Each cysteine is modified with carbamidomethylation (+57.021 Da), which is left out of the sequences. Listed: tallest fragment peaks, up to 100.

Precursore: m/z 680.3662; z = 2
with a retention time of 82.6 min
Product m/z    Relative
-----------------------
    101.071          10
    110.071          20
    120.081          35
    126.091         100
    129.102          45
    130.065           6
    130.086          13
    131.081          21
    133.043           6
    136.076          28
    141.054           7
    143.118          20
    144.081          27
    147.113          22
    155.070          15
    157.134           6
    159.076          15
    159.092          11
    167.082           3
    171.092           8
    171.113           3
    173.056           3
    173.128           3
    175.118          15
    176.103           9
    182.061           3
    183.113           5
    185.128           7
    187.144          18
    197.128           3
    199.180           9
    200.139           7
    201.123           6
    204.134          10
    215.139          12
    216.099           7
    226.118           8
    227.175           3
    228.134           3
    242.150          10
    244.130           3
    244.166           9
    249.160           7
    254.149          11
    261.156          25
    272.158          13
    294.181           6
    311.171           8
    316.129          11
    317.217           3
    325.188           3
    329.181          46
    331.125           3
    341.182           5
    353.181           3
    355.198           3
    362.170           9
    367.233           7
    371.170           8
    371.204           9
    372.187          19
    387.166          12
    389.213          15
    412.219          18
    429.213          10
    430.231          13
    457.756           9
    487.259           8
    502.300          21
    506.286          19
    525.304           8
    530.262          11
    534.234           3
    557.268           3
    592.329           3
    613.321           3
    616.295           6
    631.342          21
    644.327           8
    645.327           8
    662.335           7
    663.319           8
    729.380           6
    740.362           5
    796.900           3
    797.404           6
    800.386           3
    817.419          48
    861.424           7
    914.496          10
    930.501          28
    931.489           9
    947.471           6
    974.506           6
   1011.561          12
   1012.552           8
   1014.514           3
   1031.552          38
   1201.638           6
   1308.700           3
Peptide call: (+42.01)-SAKTLWEIQNK, uncertain, 50%; or SAK(+42.01)TLWEIQNK, uncertain, 45%
Precursor neutral mass: 1358.718 Da
Marked peaks (top candidate):
  101.07 Q immonium
  129.10 y1-H2O+
  130.09 y1-NH3+
  147.11 y1+
  159.09 W immonium
  244.13 y2-NH3+
  261.16 y2+
  272.16 b5++
  311.17 b3-H2O+
  329.18 b3+
  371.20 y3-H2O+
  372.19 y3-NH3+
  389.21 y3+
  412.22 b4-H2O+
  429.21 internal LWE
  430.23 b4+
  502.30 y4+
  525.30 b5-H2O+
  530.26 internal TLWE
  557.27 internal WEIQ
  631.34 y5+
  800.39 y6-NH3+
  817.42 y6+
  930.50 y7+
  1014.51 y8-NH3+
  1031.55 y8+

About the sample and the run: The sample material stems from Homo sapiens. Conditions of this sample: material: ejaculated spermatozoa. Digest: trypsin. Fragmentation = HCD.